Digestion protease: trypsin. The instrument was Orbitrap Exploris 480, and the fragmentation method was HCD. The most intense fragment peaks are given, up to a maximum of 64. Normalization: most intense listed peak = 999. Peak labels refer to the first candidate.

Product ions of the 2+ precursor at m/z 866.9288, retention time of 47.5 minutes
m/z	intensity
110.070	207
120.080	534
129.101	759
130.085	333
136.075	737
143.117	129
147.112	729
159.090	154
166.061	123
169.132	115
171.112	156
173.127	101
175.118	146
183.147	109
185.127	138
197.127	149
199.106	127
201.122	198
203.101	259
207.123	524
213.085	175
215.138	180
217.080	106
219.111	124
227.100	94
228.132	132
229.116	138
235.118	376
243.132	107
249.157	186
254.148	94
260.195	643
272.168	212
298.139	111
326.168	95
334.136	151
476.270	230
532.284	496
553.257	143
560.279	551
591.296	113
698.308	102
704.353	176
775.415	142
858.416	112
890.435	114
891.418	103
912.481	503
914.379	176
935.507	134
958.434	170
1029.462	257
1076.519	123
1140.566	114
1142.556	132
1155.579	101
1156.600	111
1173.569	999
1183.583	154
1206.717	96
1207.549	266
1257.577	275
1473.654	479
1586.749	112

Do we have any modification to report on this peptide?
The answer is yes: cyclisation to pyroglutamate on the N-terminus.

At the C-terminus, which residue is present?
K (lysine).

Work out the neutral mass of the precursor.
Computed: 1731.843 Da. Method: (m/z − 1.00728) × 2.

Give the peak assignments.
147.112 [y1 +K] | 260.195 [y2 +L] | 476.270 [y4 +TD] | 591.296 [y5 +D] | 775.415 [y7 +AL] | 890.435 [y8 +D] | 1076.519 [y9 +W] | 1173.569 [y10 +P] | 326.168 [b3 +[Gln->pyro-Glu]-QLT] | 560.279 [b5 +PH] | 958.434 [b8 +PWD] | 1029.462 [b9 +A] | 1142.556 [b10 +L] | 1257.577 [b11 +D] | 1473.654 [b13 +TD] | 1586.749 [b14 +L] | 129.101 [y1-H2O] | 130.085 [y1-NH3] | 197.127 [a2] | 532.284 [a5] | 858.416 [p-NH3++] | 171.112 [int. TP-CO] | 185.127 [int. AL] | 199.106 [int. TP] | 201.122 [int. LD-CO] | 207.123 [int. PH-CO] | 215.138 [int. LT] | 217.080 [int. DT] | 229.116 [int. LD] | 235.118 [int. PH] | 698.308 [int. PWDALD] | 110.070 [immonium H] | 159.090 [immonium W]

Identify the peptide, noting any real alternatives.
[Gln->pyro-Glu]-QLTPHPWDALDTDLK, 99%

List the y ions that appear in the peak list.
y1, y2, y4, y5, y7, y8, y9 and y10.

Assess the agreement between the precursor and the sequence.
Error -2.2 ppm vs. calculated m/z 866.9307.

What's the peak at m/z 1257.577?
You are looking at b11 at m/z 1257.577, which corresponds to the first 11 residues (QLTPHPWDALD), charge 1+.